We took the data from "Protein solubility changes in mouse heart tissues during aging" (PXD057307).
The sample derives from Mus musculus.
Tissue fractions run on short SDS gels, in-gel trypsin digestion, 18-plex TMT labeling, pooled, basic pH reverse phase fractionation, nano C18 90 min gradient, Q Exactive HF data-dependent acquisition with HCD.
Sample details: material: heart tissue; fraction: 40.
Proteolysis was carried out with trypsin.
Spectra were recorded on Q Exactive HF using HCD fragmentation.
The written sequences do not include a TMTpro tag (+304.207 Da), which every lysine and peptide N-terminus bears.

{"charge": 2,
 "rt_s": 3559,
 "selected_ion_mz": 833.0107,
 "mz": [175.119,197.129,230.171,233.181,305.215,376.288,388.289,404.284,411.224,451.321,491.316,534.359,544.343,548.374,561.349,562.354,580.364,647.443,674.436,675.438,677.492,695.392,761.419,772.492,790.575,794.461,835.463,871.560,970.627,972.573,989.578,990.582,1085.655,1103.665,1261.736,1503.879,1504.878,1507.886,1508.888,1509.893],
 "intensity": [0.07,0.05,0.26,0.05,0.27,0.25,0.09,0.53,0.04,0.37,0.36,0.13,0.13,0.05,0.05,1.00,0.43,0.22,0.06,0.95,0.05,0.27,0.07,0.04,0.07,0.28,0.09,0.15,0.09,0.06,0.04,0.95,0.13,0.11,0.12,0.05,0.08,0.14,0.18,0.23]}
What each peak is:
197.129 → int PV
305.215 → tag ion
376.288 → a1
404.284 → b1
411.224 → int PVVD
451.321 → y1
491.316 → b2
534.359 → a3
544.343 → b3-H2O
562.354 → b3
580.364 → y2
647.443 → a4
675.438 → b4
695.392 → y3
772.492 → b5
794.461 → y4
871.560 → b6
970.627 → b7
972.573 → y6-H2O
990.582 → y6
1085.655 → b8
1103.665 → y7
1261.736 → y9
ID: VSALPVVDEK, very high
Modifications: only the fixed ones
Error: +3.8 ppm
Share of listed intensity explained: 81%
Cleavages seen: 9 of 9
Protein's organism: Mus musculus